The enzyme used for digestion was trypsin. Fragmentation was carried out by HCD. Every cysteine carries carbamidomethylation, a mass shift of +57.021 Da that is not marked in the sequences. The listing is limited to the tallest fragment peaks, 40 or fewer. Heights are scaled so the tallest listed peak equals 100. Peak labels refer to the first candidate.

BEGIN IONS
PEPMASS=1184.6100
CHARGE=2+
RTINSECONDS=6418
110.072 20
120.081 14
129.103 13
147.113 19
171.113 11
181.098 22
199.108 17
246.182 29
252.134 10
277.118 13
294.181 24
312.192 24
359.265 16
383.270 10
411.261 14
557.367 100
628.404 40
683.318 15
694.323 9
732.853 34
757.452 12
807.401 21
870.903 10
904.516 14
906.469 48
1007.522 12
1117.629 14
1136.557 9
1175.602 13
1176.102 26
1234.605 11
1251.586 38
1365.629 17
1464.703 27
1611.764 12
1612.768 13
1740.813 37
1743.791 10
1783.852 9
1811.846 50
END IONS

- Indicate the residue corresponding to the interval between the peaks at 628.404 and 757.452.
  The two peaks differ by 129.048; this matches glutamate (E), residue mass 129.043.

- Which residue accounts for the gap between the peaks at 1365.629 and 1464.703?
  The gap amounts to 99.074; the matching residue is valine (V) at residue mass 99.068.

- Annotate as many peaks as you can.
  [(147.113, "y1 +K"), (246.182, "y2 +V"), (359.265, "y3 +I"), (557.367, "y5 +PT"), (628.404, "y6 +A"), (757.452, "y7 +E"), (904.516, "y8 +F"), (1117.629, "y10 +NV"), (694.323, "b5"), (807.401, "b6 +L"), (906.469, "b7 +V"), (1007.522, "b8 +T"), (1136.557, "b9 +E"), (1251.586, "b10 +D"), (1365.629, "b11 +N"), (683.318, "b11 2+"), (1464.703, "b12 +V"), (732.853, "b12 2+"), (1611.764, "b13 +F"), (1740.813, "b14 +E"), (870.903, "b14 2+"), (1811.846, "b15 +A"), (129.103, "y1-H2O"), (1783.852, "a15"), (1175.602, "precursor-H2O 2+"), (1176.102, "precursor-NH3 2+"), (171.113, "int PT-CO"), (181.098, "int PT-H2O"), (199.108, "int PT"), (277.118, "int FE"), (294.181, "int PTI-H2O"), (312.192, "int PTI"), (411.261, "int PTIV"), (120.081, "imm. F"), (1612.768, "b13 isotope")]

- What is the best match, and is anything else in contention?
  1) RFVCMLVTEDNVFEAPTIVK (very strong, 99%)

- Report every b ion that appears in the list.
  b5, b6, b7, b8, b9, b10, b11, b12, b13, b14 and b15.

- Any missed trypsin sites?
  1 left uncut: after R1.

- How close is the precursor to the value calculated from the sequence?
  A theoretical m/z of 1184.6056 puts the error at +3.7 ppm.